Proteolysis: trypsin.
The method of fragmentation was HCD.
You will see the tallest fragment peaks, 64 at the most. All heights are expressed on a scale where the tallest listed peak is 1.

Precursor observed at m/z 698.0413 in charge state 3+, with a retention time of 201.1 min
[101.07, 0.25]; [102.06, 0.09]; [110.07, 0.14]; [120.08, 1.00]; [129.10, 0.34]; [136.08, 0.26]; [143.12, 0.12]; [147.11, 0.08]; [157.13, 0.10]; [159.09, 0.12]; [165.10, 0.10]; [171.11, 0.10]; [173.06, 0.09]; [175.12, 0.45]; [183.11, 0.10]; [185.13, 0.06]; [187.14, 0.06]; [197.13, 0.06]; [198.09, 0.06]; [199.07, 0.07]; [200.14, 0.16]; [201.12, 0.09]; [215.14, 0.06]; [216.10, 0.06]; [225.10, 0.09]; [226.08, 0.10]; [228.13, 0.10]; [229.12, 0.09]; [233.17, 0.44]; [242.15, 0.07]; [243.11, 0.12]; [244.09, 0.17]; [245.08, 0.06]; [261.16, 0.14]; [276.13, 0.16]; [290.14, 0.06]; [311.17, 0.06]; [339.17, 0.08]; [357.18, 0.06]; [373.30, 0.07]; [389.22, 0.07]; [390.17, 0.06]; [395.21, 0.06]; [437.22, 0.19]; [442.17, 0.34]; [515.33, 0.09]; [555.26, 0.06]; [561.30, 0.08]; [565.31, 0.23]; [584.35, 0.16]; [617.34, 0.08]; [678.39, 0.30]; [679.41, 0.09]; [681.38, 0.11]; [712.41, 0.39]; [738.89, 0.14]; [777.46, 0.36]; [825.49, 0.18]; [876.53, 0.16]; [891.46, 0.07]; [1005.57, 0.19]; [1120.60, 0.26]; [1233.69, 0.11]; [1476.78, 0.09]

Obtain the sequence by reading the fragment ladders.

Neutral mass 2091.102 Da (precursor m/z 698.0413, 3+).

y ions: C-terminus first, starting mass water plus a proton (19.018):
y1 175.12: +156.10 = R
y2 290.14: +115.02 = D
y3 437.22: +147.08 = F
y4 565.31: +128.09 = K
y5 678.39: +113.08 = L/I
y6 777.46: +99.07 = V
y7 876.53: +99.07 = V
y8 1005.57: +129.04 = E
y9 1120.60: +115.03 = D
y10 1233.69: +113.09 = L/I
y? 1476.78: +243.09 = a gap that fits D + Q, or E + N, or G + W (order open)
From the final y ion to the full peptide (MH+): 615.33 = residues left unassigned

b series (read from the N-terminus; start 1.007, a proton):
b2 261.16: +260.15 = a gap that fits F + L/I (order open)
b3 389.22: +128.06 = Q

Across the two ladders, b 389.22 to the complement of y 1476.78: 227.12 = a gap that fits L/I + N, or Q + V (order open)

That gives {260.15}Q{227.12}{243.09}LDEVVLKFDR; these steps do not settle the rest. Any L could be I.

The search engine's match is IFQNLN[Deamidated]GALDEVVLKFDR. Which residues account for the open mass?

260.15: IF, 260.152 by calculation
227.12: NL, 227.127 by calculation
243.09: N[Deamidated]GA, 243.086 by calculation
Total: 2091.100 Da calculated, 2091.102 Da from the precursor.

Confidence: very high, 99%
Ions assigned:
imm Q 101.07
imm E 102.06
imm F 120.08
internal AL-CO 157.13
internal N[Deamidated]G 173.06
y1 175.12
internal AL 185.13
internal NL-CO 200.14
internal LN[Deamidated]-CO 201.12
internal NL 228.13
internal LN[Deamidated] 229.12
a2 233.17
internal GAL 242.15
internal QN 243.11
internal N[Deamidated]GA 244.09
internal DE 245.08
b2 261.16
internal FQ 276.13
y2 290.14
internal LN[Deamidated]GA 357.18
b3 389.22
y3 437.22
y4 565.31
y5 678.39
y12++ 681.38
y13++ 738.89
y6 777.46
y7 876.53
y8 1005.57
y9 1120.60
y10 1233.69
y13 1476.78